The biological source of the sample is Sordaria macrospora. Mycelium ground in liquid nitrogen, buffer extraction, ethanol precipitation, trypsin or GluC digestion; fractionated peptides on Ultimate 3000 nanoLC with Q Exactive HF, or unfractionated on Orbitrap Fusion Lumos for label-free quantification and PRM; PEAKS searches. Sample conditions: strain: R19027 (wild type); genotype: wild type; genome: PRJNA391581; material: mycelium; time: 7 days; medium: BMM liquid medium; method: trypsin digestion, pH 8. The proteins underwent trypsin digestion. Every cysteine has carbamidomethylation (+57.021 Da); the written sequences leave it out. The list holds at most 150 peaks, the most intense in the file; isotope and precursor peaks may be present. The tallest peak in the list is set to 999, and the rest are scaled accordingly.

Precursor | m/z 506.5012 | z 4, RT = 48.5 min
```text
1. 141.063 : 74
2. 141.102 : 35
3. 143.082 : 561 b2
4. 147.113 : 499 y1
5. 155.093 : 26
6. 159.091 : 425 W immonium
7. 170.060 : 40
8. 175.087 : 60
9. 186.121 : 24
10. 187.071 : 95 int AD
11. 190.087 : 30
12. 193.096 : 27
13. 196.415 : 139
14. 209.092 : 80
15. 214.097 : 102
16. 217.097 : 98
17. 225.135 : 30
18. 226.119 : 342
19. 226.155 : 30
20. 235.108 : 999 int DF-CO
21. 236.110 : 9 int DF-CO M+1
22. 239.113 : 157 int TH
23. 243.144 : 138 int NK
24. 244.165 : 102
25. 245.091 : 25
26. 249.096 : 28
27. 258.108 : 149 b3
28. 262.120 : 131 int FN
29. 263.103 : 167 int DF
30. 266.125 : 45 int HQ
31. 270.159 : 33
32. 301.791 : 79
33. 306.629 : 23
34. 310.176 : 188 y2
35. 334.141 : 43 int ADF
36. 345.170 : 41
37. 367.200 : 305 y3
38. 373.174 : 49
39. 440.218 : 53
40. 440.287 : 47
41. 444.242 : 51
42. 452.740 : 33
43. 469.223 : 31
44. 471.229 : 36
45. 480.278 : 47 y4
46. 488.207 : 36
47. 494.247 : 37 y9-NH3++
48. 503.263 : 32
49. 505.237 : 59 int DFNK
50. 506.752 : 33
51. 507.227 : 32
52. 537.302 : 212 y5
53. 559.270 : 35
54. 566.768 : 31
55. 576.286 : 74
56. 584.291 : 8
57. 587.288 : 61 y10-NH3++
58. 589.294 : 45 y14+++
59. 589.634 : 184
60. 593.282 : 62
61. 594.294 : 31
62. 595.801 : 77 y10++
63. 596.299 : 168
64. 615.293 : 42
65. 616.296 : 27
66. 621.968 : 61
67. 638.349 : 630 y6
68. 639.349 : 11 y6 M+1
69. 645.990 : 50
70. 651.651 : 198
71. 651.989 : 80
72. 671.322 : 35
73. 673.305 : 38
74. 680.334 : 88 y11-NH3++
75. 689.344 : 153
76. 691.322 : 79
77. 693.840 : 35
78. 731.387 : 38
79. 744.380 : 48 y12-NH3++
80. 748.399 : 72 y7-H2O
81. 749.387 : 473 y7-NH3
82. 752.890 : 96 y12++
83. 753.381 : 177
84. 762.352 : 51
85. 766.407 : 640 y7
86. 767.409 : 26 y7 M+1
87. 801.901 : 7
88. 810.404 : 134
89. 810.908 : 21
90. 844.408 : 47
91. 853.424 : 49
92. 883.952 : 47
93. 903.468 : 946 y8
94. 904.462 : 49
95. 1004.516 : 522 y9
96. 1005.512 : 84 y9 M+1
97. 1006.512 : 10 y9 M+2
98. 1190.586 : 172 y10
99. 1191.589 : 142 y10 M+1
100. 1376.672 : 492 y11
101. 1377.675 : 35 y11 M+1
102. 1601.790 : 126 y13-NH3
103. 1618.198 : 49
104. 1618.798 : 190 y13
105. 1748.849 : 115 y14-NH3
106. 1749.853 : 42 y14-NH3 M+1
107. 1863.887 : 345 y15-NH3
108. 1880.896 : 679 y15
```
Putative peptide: AADFNKWWTHQTGLGYK
Reliability: firm
Elemental formula: C95H131N25O25
Precursor error: +0.4 ppm
Explained intensity: 72%
Backbone bonds with an ion: 15 of 16
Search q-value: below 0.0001
Protein match: Uncharacterized protein (SMACR_02840, A0A8S8ZV32)
Taxon: Sordaria macrospora
Observed mass: 2021.976 Da
Residues whose order the peaks leave open: none